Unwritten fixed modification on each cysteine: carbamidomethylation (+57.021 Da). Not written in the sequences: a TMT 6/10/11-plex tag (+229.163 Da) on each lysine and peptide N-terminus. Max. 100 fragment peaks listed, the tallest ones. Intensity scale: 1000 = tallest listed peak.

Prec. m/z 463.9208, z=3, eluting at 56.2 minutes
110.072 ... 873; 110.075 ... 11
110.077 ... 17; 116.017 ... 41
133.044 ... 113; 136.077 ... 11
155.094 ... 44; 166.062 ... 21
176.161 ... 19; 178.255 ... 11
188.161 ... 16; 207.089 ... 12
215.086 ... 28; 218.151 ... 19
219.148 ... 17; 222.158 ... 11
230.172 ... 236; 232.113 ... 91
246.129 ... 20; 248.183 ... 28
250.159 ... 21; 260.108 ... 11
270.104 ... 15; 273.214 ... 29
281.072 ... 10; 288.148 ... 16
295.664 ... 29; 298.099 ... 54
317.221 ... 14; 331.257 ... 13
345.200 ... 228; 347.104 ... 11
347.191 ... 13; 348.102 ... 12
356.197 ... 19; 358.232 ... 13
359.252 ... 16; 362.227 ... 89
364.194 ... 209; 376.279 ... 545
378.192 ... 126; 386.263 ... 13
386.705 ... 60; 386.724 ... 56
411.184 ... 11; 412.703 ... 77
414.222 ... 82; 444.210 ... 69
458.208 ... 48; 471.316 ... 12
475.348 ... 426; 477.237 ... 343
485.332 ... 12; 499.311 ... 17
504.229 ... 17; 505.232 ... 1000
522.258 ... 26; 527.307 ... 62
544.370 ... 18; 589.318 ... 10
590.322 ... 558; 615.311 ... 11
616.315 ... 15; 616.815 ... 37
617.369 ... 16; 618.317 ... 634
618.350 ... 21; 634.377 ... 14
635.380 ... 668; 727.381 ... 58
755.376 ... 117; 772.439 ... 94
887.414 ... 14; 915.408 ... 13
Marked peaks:
| m/z | ion |
|---|---|
| 376.279 | y1 +K |
| 475.348 | y2 +V |
| 635.380 | y3 +C |
| 772.439 | y4 +H |
| 386.724 | y4^2+ |
| 345.200 | b1 +D |
| 505.232 | b2 +C |
| 618.317 | b3 +I |
| 755.376 | b4 +H |
| 378.192 | b4^2+ |
| 915.408 | b5 +C |
| 458.208 | b5^2+ |
| 359.252 | y1-17 |
| 617.369 | y3-18 |
| 618.350 | y3-17 |
| 477.237 | a2 |
| 590.322 | a3 |
| 727.381 | a4 |
| 887.414 | a5 |
| 232.113 | int(CV-28) |
| 260.108 | int(CV) |
| 270.104 | int(HC-28) |
| 298.099 | int(HC) |
| 411.184 | int(CIH) |
| 110.072 | imm H |
| 133.044 | imm C(cam) |
| 230.172 | whole tag |
Likeliest peptide: DCIHCVK
ID confidence: very high, 99%
Competing matches: none
Modified residues: only the fixed ones | Elemental formula: C53[13C]8H102N14[15N]2O16S2 | Calculated mass: 1388.7310 Da | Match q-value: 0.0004 | Source protein: GCN5-related N-acetyltransferase (Dhaf_3092, B8G054) | Location: 131-137 | Order taken from the database: none

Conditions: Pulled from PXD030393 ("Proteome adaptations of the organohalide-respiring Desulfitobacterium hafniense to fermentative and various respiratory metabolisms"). The sample under study is from Desulfitobacterium hafniense DCB-2. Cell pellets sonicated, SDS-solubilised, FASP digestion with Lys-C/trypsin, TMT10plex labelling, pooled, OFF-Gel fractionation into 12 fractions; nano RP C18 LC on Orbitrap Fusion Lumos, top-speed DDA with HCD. Experimental condition: strain: DCB-2; material: cells; extract: OFF-Gel peptide fraction; fraction: 09. The enzyme used for digestion was trypsin. The instrument in this experiment was Orbitrap Fusion Lumos; ions were fragmented by HCD.